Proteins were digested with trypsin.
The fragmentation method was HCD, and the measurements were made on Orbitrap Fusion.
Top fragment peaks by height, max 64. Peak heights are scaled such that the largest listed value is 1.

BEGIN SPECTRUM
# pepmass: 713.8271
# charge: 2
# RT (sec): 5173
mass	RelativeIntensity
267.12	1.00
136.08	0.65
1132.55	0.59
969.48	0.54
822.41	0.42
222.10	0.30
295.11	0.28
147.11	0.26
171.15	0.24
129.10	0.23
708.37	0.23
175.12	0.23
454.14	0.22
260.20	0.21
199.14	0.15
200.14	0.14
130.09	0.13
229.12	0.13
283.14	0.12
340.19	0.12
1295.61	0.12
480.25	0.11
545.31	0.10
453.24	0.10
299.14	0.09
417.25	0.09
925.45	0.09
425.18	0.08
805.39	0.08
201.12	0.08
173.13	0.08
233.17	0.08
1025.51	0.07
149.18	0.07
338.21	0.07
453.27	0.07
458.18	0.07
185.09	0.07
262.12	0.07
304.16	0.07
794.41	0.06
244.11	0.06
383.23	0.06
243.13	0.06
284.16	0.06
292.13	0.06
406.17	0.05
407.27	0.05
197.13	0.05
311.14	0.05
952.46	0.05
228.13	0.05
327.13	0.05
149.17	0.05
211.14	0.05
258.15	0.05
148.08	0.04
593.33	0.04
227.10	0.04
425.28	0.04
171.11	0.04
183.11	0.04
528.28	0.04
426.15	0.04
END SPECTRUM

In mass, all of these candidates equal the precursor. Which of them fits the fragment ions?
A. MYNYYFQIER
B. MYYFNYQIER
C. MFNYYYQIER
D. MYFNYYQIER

B: MYYFNYQIER. Count of matched b and y ions: 7 for A, 11 for B, 6 for C and 8 for D.

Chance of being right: 0.99
What each peak is: 267.12 is a2, 136.08 is imm Y, 1132.55 is y8, 969.48 is y7, 822.41 is y6, 295.11 is b2, 708.37 is y5, 175.12 is y1, 283.14 is int. YF-CO, 1295.61 is y9, 545.31 is y4, 299.14 is int. YY-CO, 417.25 is y3, 425.18 is int. YFN, 805.39 is y6-NH3, 458.18 is b3, 262.12 is int. FN, 304.16 is y2, 243.13 is int. IE, 292.13 is int. YQ, 406.17 is int. NYQ, 311.14 is int. YF, 952.46 is y7-NH3, 327.13 is int. YY, 528.28 is y4-NH3